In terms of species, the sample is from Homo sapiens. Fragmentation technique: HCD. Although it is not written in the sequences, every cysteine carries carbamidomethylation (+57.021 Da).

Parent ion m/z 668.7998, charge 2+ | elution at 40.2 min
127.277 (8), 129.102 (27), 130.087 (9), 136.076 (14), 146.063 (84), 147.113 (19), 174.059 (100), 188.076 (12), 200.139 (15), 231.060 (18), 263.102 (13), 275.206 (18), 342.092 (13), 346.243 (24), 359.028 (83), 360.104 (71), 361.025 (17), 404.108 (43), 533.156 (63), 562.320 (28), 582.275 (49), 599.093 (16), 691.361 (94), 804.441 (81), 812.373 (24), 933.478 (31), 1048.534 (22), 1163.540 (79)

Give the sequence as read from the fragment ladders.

In neutral form, the 2+ precursor at m/z 668.7998 has a mass of 1335.585 Da.

y ladder (C-terminus first), start = water + proton (19.018):
y1 147.113: +128.095 = K
y2 275.206: +128.093 = K
y3 346.243: +71.037 = A
y5 562.320: +216.077 = perhaps D + T, or E + S (order unknown)
y6 691.361: +129.041 = E
y7 804.441: +113.080 = L/I
y8 933.478: +129.037 = E
y10 1163.540: +230.062 = a mass that would fit D + D
Whole peptide (MH+) minus the last y ion: 173.05 = M with the terminal +42.01

b fragments, read from the N-terminus, starting with one proton (1.007):
b1 174.059: +173.052 = M with the terminal +42.01
b3 404.108: +230.049 = a mass that would fit D + D
b4 533.156: +129.048 = E

Sequence with mass gaps: [+42.0106]-M[230.049]ELE[216.077]AKK. Each L may be isoleucine.

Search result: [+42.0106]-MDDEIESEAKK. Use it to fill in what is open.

Gap 230.049 -> DD (230.054)
Gap 216.077 -> SE (216.075)
Total: 1335.586 Da calculated, 1335.585 Da from the precursor.

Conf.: very strong
Explained peaks:
ion	m/z
y_1-H2O	129.102
y_1-NH3	130.087
a_1	146.063
y_1	147.113
b_1	174.059
AK internal	200.139
DD internal	231.060
y_2	275.206
DDE-H2O internal	342.092
y_3	346.243
DDE internal	360.104
b_3	404.108
b_4	533.156
y_5	562.320
y_10²⁺	582.275
y_6	691.361
y_7	804.441
y_8	933.478
y_9	1048.534
y_10	1163.540